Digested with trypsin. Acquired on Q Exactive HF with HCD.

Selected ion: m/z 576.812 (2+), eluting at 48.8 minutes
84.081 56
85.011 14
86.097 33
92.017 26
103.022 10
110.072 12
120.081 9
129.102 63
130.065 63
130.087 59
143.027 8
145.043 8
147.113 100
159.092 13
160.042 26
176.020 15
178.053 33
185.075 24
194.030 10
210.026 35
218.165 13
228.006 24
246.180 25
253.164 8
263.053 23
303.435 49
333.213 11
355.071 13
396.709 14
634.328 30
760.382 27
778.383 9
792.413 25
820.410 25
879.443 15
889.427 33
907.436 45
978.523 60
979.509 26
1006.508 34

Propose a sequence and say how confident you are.
LRSYNWSVK
Confidence in the match: secure

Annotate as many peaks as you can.
| m/z | ion |
|---|---|
| 147.113 | y1 |
| 129.102 | y1-H2O |
| 130.087 | y1-NH3 |
| 84.081 | imm K-NH3 |
| 907.436 | b7 |
| 1006.508 | b8 |
| 86.097 | imm L/I |
| 889.427 | b7-H2O |
| 634.328 | b5 |
| 246.180 | y2 |
| 820.410 | b6 |
| 792.413 | a6 |
| 879.443 | a7 |
| 159.092 | imm W |
| 333.213 | y3 |
| 778.383 | y6-H2O |
| 253.164 | b2-NH3 |

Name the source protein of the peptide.
Ribosomal protein L37 (Dvir\GJ15698, B4MAA7), residues 44 to 52.

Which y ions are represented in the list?
y1, y2 and y3.

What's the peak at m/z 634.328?
m/z 634.328 represents b5, namely the first 5 residues (LRSYN), charge 1+.